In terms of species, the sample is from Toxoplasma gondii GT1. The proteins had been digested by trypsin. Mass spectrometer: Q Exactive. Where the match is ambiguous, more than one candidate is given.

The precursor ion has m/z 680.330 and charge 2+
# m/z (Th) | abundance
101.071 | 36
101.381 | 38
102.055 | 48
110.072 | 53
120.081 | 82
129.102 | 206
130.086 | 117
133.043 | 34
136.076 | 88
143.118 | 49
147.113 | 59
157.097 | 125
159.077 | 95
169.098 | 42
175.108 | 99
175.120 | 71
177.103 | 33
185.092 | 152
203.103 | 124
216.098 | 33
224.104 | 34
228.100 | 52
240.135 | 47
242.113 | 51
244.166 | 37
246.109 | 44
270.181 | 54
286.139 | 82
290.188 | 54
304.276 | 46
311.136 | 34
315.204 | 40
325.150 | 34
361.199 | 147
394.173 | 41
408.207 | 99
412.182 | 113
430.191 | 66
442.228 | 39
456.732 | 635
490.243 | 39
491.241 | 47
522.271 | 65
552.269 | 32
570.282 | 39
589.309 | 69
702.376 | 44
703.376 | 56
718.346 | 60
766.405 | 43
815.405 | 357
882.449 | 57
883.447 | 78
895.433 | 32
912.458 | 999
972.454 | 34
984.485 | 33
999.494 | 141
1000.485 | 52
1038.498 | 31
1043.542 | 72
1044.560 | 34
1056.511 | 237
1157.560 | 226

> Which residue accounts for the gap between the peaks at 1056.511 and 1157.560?
Gap: 101.049 | Match: threonine (T) | Residue mass: 101.048

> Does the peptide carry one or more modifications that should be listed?
Negative.

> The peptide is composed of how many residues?
The peptide is 12 residues long.

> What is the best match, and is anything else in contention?
TTTGSPPEVEWR - 99%

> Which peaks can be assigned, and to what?
912.46 [y7], 456.73 [y7 2+], 815.41 [y6], 1056.51 [y9], 1157.56 [y10], 185.09 [b2-H2O], 361.20 [y2], 999.49 [y8], 203.10 [b2], 175.11 [a2], 408.21 [y6 2+], 159.08 [internal TG], 286.14 [b3-H2O], 175.12 [y1], 589.31 [y4], 430.19 [b5-H2O], 718.35 [y5], 228.10 [internal TGS-H2O], 242.11 [internal GSP], 102.06 [immonium E], 491.24 [y8-H2O 2+], 246.11 [internal TGS], 570.28 [y10-H2O 2+], 490.24 [y3], 224.10 [internal GSP-H2O], 895.43 [y7-NH3], 552.27 [internal PPEVE], 1038.50 [y9-H2O]

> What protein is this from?
Regulator of chromosome condensation RCC1 (TGGT1_213900, S7UNK6), residues 90 to 101.